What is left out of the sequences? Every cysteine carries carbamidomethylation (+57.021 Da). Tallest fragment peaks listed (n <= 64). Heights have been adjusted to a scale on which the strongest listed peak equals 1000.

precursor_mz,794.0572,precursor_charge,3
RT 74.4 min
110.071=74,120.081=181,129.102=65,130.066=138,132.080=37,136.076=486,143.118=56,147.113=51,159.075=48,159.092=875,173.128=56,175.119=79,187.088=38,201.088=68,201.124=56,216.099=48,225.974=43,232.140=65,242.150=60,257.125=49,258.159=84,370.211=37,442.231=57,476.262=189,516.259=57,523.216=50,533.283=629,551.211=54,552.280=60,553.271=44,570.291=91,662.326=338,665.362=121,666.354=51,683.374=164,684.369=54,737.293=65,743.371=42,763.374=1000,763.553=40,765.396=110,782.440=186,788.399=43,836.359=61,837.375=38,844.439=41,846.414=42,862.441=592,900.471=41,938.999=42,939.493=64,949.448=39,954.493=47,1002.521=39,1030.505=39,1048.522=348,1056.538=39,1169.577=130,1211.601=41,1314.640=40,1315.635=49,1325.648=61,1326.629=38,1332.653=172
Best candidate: EALQQLVGDTGGYWVTEGPFGR
Est. probability: 99%
Alternatives: none close
Mods: none | Elemental formula: C107H158N28O34 | Precursor error: +0.1 ppm | Matched intensity: 81% | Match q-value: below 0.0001 | Order taken from the database: E1-A2, L3-Q4, G8-D9, T10-G12, P19-F20
Interpreted peaks: 120.081 Imm-F; 136.076 Imm-Y; 159.075 int(TG); 159.092 Imm-W; 173.128 int(VT-CO); 175.119 y(1)+; 201.088 b(2)+; 201.124 int(VT); 216.099 int(TGG); 232.140 y(2)+; 242.150 int(LQ); 257.125 int(QQ); 370.211 int(LQQ); 442.231 b(4)+; 476.262 y(4)+; 516.259 y(5)-NH3+; 533.283 y(5)+; 552.280 b(5)-H2O+; 553.271 b(5)-NH3+; 570.291 b(5)+; 662.326 y(6)+; 665.362 b(6)-H2O+; 666.354 b(6)-NH3+; 683.374 b(6)+; 763.374 y(7)+; 782.440 b(7)+; 844.439 y(8)-H2O+; 862.441 y(8)+; 954.493 b(9)+; 1030.505 y(9)-H2O+; 1048.522 y(9)+; 1169.577 b(12)+; 1211.601 y(10)+; 1314.640 b(13)-H2O+; 1315.635 b(13)-NH3+; 1332.653 b(13)+

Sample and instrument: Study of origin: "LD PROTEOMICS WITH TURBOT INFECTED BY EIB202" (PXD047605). Organism of origin: Scophthalmus maximus. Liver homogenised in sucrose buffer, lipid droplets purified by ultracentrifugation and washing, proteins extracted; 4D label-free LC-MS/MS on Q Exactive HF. The peptides result from digestion with trypsin. The measurements used Q Exactive HF as the mass spectrometer and HCD for fragmentation.